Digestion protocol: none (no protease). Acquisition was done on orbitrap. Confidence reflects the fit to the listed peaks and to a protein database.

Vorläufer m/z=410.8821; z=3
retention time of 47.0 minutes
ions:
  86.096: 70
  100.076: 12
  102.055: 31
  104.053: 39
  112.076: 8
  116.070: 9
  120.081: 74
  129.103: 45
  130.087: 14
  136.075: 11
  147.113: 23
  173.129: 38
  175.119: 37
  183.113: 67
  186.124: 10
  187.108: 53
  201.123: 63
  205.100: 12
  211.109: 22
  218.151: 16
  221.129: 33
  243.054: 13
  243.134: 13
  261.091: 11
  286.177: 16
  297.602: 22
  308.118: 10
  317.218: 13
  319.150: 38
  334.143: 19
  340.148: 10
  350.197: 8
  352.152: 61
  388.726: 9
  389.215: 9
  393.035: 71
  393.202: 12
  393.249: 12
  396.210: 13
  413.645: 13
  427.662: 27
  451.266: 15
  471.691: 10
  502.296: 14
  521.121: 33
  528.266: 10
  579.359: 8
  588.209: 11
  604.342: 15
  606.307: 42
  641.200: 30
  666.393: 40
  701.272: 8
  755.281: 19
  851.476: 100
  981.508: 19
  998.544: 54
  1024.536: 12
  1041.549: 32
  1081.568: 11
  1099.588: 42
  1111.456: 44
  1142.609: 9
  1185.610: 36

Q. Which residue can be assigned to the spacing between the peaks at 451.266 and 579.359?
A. The gap is 128.093, which matches lysine (K), residue mass 128.095.

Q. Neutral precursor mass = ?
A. The neutral mass is 1229.624 Da, from (m/z − 1.00728) × 3.

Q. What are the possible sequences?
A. MTFGQSKLYR 99%

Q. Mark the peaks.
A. y1 = 175.119, y3 = 451.266, y4 = 579.359, y5 = 666.393, y7 = 851.476, y8 = 998.544, y9 = 1099.588, y6-H2O²⁺ = 388.726, y6-NH3²⁺ = 389.215, y8-NH3 = 981.508, y9-H2O = 1081.568, a2 = 205.100, immonium L/I = 86.096, immonium M = 104.053, immonium F = 120.081, immonium Y = 136.075